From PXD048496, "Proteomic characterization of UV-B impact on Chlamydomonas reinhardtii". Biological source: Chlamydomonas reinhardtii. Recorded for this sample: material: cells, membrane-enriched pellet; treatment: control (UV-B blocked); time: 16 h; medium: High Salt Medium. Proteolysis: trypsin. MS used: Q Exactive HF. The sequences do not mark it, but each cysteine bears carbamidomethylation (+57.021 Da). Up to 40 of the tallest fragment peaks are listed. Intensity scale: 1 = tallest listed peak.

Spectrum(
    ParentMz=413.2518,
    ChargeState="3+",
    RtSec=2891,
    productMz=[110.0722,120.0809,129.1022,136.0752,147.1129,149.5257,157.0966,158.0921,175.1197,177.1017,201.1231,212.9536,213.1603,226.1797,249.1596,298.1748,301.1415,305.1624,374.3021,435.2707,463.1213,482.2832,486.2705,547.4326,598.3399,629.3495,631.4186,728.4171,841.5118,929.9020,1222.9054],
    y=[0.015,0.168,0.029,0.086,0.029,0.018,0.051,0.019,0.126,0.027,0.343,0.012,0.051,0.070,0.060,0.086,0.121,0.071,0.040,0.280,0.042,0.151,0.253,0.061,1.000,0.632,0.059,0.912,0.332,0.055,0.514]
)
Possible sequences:
1) IVSPLVFAHVR [99%]
Modifications: none; Molecular formula: C59H96N16O13; Calculated monoisotopic mass: 1236.7343 Da; Error: -0.6 ppm; Explained intensity: 44%; Bond coverage: 6 of 10; From protein: Glutamine amidotransferase type-2 domain-containing protein (CHLRE_12g496950v5, A0A2K3D3J6); Protein positions: 94-104; Precursor neutral mass: 1236.734 Da; Stretches of unproven order: I1-V2, S3-P4, A8-V10
Peak annotations: 110.0722 = imm. H; 120.0809 = imm. F; 158.0921 = y1-17; 175.1197 = y1; 213.1603 = b2; 298.1748 = internal SPL; 482.2832 = y4; 629.3495 = y5; 728.4171 = y6; 841.5118 = y7